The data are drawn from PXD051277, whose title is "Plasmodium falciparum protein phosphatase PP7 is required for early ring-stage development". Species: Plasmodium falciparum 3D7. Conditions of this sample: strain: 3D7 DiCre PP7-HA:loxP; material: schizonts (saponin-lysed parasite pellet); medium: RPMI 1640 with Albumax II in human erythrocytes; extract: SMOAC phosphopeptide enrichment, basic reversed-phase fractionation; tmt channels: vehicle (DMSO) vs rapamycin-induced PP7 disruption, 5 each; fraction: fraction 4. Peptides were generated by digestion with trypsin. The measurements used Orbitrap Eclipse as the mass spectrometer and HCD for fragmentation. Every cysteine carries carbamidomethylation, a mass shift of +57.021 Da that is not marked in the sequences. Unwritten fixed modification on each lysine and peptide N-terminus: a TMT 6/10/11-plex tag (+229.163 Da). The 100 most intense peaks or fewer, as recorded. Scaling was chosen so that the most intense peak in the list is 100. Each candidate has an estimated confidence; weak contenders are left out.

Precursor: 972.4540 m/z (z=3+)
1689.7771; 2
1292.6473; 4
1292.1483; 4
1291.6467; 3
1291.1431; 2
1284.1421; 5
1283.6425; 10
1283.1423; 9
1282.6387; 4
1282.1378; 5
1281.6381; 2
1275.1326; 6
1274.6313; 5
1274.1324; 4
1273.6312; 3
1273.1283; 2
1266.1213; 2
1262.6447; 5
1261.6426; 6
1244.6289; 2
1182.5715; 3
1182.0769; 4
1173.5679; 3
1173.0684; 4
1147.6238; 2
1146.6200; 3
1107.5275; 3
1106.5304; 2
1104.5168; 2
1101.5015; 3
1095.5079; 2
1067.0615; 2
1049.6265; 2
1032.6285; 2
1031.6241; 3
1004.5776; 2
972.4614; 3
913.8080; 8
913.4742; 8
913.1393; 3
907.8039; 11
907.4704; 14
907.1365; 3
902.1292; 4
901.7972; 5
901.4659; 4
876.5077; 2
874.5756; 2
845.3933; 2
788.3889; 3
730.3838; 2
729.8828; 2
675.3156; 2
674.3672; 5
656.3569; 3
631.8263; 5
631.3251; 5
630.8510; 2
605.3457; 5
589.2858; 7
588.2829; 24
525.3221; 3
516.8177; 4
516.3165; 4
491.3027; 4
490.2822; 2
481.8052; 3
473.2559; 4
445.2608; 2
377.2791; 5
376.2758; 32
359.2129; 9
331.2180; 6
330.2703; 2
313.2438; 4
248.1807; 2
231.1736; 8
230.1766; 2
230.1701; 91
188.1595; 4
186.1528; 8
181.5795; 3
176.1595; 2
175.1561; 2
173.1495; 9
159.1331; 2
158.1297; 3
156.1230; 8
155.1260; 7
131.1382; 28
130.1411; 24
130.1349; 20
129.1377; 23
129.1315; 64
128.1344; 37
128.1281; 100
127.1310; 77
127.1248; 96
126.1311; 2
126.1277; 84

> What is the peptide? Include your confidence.
ENDSKNDS[Phospho]ENDS[Phospho]KNDK, probability 99%

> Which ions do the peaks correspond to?
128.1281 reporter, 127.1248 reporter, 230.1701 intact tag, 126.1277 reporter, 127.1310 reporter, 129.1315 reporter, 128.1344 reporter, 376.2758 y1, 131.1382 reporter, 588.2829 b3, 130.1411 reporter, 129.1377 reporter, 130.1349 reporter, 359.2129 b1, 231.1736 intact tag+i, 589.2858 b3+i, 331.2180 a1, 1261.6426 b7, 377.2791 y1+i, 631.3251 b7^2, 1262.6447 b7+i, 674.3672 internal NDSK, 631.8263 b7^2+i, 605.3457 y3, 1173.0684 y14-98^2, 516.3165 y5-98^2, 473.2559 b2, 516.8177 y5-98^2+i, 491.3027 y2, 1031.6241 y5-98, 481.8052 y4^2, 1173.5679 y14-98^2+i, 1146.6200 b6, 675.3156 b4, 445.2608 a2, 1032.6285 y5-98+i, 1147.6238 b6+i, 630.8510 y7-98^2, 126.1311 reporter, 1244.6289 y6

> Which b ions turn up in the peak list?
b1, b2, b3, b4, b6 and b7.

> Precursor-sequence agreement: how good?
With a calculated m/z of 972.4541, the error comes to -0.1 ppm.

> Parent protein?
Uncharacterized protein (PF3D7_1014900, Q8IJP6), residues 480 to 495.

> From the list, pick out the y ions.
y1, y2, y3, y4 and y6.